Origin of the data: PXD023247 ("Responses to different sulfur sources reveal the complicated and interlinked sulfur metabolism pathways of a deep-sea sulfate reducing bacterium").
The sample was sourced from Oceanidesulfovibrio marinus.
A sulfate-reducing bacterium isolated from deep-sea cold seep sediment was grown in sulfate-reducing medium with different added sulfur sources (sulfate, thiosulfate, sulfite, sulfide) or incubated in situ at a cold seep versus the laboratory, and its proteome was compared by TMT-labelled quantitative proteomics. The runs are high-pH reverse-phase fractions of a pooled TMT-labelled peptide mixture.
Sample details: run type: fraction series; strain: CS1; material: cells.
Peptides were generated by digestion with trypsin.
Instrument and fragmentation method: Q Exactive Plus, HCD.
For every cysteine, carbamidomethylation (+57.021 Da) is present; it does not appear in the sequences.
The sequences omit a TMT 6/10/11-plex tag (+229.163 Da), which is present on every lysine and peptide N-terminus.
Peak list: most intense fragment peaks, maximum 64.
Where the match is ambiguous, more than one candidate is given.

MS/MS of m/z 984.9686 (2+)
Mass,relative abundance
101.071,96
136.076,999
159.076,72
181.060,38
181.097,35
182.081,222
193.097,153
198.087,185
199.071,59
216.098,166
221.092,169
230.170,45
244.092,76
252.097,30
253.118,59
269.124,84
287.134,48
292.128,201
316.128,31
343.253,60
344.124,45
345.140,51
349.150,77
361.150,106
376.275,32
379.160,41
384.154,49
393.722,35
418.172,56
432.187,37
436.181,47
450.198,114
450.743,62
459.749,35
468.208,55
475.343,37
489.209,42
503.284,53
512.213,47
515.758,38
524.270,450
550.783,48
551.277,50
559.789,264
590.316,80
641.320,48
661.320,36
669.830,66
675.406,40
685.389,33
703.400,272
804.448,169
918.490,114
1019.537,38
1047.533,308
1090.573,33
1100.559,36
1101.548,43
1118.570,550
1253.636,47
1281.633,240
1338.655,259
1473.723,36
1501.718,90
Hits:
1. ICSITNEAYGYQSAY: firm
Chemical formula: C84[13C]4H130N19[15N]O29S
Share of listed intensity explained: 78%
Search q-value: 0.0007
Neutral mass: 1967.923 Da
Peptide ends: one end was not made by the enzyme
Residues whose order the peaks leave open: Q12-S13
Labelled peaks: 136.08 imm(Y) | 1118.57 b8 | 1047.53 b7 | 703.40 b4 | 1338.66 b10 | 1281.63 b9 | 182.08 y1 | 292.13 internal-YQ | 198.09 internal-TN-H2O | 221.09 internal-YG | 804.45 b5 | 216.10 internal-TN | 193.10 internal-YG-CO | 450.20 y4-H2O | 918.49 b6 | 361.15 internal-YQS-H2O | 101.07 imm(Q) | 1501.72 b11 | 269.12 internal-QSA-H2O | 590.32 b3 | 349.15 internal-GYQ | 244.09 internal-NE | 159.08 internal-SA | 343.25 b1 | 253.12 y2 | 468.21 y4 | 503.28 b2 | 345.14 internal-TNE | 384.15 internal-YGY | 287.13 internal-QSA | 436.18 internal-GYQS | 1253.64 a9 | 512.21 internal-YGYQ | 230.17 intact tag | 1101.55 b8-NH3 | 379.16 internal-YQS | 675.41 a4 | 1019.54 a7 | 1473.72 a11 | 1100.56 b8-H2O | 685.39 b4-H2O | 1090.57 a8